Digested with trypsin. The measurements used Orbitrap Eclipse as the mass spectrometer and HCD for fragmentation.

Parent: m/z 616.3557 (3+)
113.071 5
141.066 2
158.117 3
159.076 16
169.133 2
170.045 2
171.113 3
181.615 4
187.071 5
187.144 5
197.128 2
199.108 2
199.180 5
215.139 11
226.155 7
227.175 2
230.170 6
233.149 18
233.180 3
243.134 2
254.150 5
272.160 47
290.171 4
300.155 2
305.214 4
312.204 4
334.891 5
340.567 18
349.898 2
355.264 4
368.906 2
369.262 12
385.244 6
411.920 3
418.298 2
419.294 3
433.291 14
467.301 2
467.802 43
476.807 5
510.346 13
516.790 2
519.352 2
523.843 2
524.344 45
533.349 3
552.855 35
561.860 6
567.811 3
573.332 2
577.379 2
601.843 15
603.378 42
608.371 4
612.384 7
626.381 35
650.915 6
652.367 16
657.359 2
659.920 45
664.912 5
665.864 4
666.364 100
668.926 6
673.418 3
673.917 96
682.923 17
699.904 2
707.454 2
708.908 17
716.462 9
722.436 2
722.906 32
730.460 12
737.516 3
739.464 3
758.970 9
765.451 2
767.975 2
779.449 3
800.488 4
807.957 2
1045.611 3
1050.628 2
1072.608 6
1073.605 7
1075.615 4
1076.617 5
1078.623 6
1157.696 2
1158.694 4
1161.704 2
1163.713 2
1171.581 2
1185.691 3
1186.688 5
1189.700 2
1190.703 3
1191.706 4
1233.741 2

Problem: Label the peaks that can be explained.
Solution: y2 +TL (233.149) | y3 +G (290.171) | b1 +[TMTpro]-K[TMTpro] (737.516) | b1 2+ (369.262) | b2 2+ +Q (433.291) | b3 2+ +S[Phospho] (516.790) | b4 2+ +L (573.332) | b5 2+ +G (601.843) | b6 2+ +E (666.364) | b7 2+ +L (722.906) | b8 2+ +I (779.449) | b9 2+ +G (807.957) | y2-H2O (215.139) | y3-H2O (272.160) | y4-H2O (385.244) | b3-H3PO4 2+ (467.802) | b4-H3PO4 2+ (524.344) | b5-H3PO4 2+ (552.855) | b6-H3PO4 (1233.741) | b6-H2O 2+ (657.359) | b7-H3PO4 2+ (673.917) | b8-H3PO4 2+ (730.460) | b9-H3PO4 2+ (758.970) | int(GT-H2O) (141.066) | int(GT) (159.076) | int(LG) (171.113) | int(GE) (187.071) | int(LI-CO) (199.180) | int(LI) (227.175) | int(EL) (243.134) | int(LGE) (300.155) | intact tag (305.214)

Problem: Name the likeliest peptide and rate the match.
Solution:
  [TMTpro]-K[TMTpro]QS[Phospho]LGELIGTL | confident, 99%

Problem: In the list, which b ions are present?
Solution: b1, b2, b3, b4, b5, b6, b7, b8 and b9.

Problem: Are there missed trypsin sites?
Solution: The sequence shows 1: after K1.

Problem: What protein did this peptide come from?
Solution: Triosephosphate isomerase (TPI1, P60174), residues 19 to 29.